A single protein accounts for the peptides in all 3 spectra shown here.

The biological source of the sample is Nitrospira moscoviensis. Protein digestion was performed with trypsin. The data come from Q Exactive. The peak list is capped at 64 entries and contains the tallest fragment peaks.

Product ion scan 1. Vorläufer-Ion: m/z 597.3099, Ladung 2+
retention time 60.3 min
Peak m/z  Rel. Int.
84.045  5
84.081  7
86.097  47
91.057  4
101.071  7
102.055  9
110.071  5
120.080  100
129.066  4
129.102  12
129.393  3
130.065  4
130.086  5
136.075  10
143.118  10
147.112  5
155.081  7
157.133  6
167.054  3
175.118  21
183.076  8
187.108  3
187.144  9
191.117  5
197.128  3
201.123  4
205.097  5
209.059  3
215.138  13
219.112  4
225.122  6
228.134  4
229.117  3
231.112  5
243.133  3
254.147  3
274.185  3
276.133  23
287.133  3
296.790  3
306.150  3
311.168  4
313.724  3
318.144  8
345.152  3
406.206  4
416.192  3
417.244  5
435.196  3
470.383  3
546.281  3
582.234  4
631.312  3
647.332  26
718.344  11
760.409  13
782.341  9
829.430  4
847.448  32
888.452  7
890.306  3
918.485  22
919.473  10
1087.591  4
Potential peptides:
#1 AGFASITELER (99%)
Ions assigned: y1 = 175.118; y3 = 417.244; y4 = 546.281; y5 = 647.332; y6 = 760.409; y7 = 847.448; y8 = 918.485; b2 = 129.066; b3 = 276.133; y2-NH3 = 287.133; y7-H2O = 829.430; b5-H2O = 416.192; a2 = 101.071; int(IT-CO) = 187.144; int(FA-CO) = 191.117; int(IT-H2O) = 197.128; int(SI) = 201.123; int(GF) = 205.097; int(IT) = 215.138; int(FA) = 219.112; int(EL-H2O) = 225.122; int(EL) = 243.133; immonium E-H2O = 84.045; immonium L/I = 86.097; immonium E = 102.055; immonium F = 120.080

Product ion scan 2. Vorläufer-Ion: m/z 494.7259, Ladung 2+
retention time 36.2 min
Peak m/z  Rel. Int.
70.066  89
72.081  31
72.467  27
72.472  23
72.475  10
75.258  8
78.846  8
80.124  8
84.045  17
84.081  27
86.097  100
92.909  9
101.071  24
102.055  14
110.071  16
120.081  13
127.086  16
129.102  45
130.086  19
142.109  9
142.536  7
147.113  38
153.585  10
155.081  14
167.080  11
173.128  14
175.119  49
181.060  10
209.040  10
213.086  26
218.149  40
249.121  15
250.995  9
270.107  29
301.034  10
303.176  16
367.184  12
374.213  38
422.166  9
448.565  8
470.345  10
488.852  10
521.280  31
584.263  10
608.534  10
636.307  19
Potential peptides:
#1 [-17.0265]-QSGPDFAQR (99%)
Ions assigned: y1 = 175.119; y2 = 303.176; y3 = 374.213; y4 = 521.280; y5 = 636.307; y6(2+) = 367.184; b2-H2O = 181.060; a1 = 84.045; int(GPD) = 270.107; immonium P = 70.066; immonium Q = 101.071; immonium F = 120.081

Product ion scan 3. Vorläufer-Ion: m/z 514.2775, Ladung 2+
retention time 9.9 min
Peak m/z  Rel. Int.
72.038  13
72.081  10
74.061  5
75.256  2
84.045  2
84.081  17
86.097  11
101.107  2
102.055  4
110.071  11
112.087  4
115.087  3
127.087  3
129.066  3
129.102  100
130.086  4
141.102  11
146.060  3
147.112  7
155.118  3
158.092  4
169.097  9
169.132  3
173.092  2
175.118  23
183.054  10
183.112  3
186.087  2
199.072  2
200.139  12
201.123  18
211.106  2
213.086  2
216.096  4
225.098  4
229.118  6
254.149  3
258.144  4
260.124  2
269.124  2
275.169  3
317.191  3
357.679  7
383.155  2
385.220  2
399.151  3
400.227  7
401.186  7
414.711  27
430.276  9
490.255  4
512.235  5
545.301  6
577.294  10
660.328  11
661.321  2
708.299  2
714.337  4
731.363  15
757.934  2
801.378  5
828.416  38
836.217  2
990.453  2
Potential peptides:
#1 AKPADDIAAR (99%)
Ions assigned: y1 = 175.118; y3 = 317.191; y4 = 430.276; y5 = 545.301; y6 = 660.328; y7 = 731.363; y8 = 828.416; y8(2+) = 414.711; b2 = 200.139; y1-NH3 = 158.092; y7-NH3 = 714.337; b2-NH3 = 183.112; int(PADD) = 399.151; int(PADDI) = 512.235; immonium K-NH3 = 84.081; immonium L/I = 86.097; immonium K = 101.107; immonium R-NH3 = 112.087

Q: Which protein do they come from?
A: Putative O-methyltransferase, family 2 (NITMOv2_3654, A0A0K2GGH7).

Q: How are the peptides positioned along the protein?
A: AKPADDIAAR (40-49), QSGPDFAQR (148-156), AGFASITELER (309-319).

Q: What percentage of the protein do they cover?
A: Residue count: 30 covered of 327 total (9%).